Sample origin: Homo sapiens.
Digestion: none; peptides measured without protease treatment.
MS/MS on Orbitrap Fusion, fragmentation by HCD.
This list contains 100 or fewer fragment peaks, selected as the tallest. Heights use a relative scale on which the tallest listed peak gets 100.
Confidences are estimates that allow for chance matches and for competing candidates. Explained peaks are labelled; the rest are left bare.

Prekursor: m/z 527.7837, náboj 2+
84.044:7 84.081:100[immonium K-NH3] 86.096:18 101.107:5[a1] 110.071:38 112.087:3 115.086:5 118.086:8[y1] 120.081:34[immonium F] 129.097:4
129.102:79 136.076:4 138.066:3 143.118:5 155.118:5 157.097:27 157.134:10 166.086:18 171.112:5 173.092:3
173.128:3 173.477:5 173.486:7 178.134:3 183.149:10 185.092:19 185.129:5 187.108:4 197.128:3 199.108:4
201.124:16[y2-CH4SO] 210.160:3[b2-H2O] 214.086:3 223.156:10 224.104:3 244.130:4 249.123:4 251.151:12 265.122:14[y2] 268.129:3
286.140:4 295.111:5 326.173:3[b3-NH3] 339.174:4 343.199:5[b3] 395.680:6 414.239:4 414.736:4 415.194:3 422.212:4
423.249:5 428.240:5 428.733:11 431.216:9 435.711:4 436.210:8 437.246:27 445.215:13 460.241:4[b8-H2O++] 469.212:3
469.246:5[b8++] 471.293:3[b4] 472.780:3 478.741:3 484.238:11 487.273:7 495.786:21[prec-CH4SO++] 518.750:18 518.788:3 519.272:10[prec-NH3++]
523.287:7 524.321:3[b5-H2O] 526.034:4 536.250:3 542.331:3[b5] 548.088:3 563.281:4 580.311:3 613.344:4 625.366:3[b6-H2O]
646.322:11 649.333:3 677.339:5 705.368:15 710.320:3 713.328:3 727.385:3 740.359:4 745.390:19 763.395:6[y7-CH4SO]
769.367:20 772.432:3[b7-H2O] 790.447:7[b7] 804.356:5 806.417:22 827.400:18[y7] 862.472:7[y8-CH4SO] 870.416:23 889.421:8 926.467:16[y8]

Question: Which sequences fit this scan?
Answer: KVDKATFM[Oxidation]V
How sure: confident
Not ruled out: none

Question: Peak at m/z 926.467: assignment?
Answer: The ion observed at m/z 926.467 is y8. It represents the last 8 residues (VDKATFMV), charge 1+.

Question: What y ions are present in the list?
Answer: y1, y2, y7 and y8.